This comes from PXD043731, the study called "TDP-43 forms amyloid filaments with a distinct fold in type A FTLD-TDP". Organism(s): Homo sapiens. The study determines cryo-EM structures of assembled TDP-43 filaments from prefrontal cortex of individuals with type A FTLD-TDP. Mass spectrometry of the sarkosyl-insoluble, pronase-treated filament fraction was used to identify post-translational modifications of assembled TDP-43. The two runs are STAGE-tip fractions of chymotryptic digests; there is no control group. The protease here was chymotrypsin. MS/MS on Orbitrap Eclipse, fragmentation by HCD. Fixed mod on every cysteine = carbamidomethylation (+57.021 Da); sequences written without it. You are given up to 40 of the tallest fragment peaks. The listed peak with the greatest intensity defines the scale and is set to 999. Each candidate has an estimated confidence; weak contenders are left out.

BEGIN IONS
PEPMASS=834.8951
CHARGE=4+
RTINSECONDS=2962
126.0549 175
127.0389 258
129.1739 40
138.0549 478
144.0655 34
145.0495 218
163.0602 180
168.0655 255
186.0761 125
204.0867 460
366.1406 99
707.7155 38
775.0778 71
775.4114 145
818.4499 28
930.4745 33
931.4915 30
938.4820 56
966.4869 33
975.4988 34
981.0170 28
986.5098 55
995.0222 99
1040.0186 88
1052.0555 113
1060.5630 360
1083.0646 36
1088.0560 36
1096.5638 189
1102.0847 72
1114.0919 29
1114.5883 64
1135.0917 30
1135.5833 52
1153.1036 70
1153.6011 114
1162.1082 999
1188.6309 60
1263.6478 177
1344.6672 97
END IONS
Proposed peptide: VGYLDRNLEKN[Glycan:HexNAc2Hex5]STKQEIL (90%)
Modifications: an N-glycan of composition HexNAc2Hex5 on N11
Monoisotopic mass: 3335.5502 Da
Explained intensity: 65%
Backbone bonds with an ion: 6 of 17
Protein match: Prosaposin (PSAP, P07602)
Organism: Homo sapiens
Precursor neutral mass: 3335.551 Da
Order not shown by the fragments: V1-L8, S12-E16
Peak annotations:
ion	m/z
oxonium HexNAc fragment	138.0549
oxonium HexNAc fragment	144.0655
oxonium HexNAc-2H2O	168.0655
oxonium HexNAc-H2O	186.0761
oxonium HexNAc	204.0867
oxonium HexHexNAc	366.1406
Y1+++	775.0778
Y1+++ isotope	775.4114
y7	818.4499
b8	931.4915
b16++	938.4820
b17-NH3++	986.5098
b17++	995.0222
b9	1060.5630
Y1++	1162.1082
b10	1188.6309
Y2++	1263.6478
Y3++	1344.6672